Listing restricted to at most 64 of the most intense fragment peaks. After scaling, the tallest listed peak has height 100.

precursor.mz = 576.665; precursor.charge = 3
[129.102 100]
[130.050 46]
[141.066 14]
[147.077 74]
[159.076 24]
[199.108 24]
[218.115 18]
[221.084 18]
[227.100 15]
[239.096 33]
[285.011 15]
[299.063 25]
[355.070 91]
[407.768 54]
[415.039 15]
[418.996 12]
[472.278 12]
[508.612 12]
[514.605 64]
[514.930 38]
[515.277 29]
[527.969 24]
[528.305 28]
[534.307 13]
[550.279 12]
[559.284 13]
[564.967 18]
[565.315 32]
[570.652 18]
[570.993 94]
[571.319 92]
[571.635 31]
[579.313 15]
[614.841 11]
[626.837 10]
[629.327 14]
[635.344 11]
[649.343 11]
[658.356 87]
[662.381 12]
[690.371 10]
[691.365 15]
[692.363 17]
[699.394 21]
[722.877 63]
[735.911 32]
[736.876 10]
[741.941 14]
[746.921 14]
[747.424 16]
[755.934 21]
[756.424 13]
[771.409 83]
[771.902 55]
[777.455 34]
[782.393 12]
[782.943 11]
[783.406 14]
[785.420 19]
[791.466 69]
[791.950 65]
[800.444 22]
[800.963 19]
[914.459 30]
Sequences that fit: {"KERELEEARKKLAQ": "secure, 99%"}
Chemical formula: C73H130N24O24
Theoretical neutral mass: 1726.9690 Da
Explained intensity: 32%
Bond coverage: 8 of 13
Observed mass: 1726.973 Da
Peak labels: 570.993 = prec-NH3+++; 147.077 = y1; 791.466 = b13++; 407.768 = y7++; 130.050 = y1-NH3; 735.911 = y12++; 914.459 = b7; 528.305 = y9-NH3++; 800.444 = y13++; 755.934 = b12++; 699.394 = b11++; 785.420 = b6; 218.115 = y2; 570.652 = prec-H2O+++; 747.424 = b12-NH3++; 746.921 = b12-H2O++; 472.278 = y8++; 782.943 = b13-NH3++; 635.344 = b10++; 626.837 = b10-NH3++

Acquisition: The sample was prepared from Homo sapiens. The sample: material: blood serum; clinical group: healthy; extract: endogenous peptides (below 10 kDa ultrafiltrate, C18 desalted). Enzyme field: none; sample not digested. These spectra were measured on Q Exactive HF.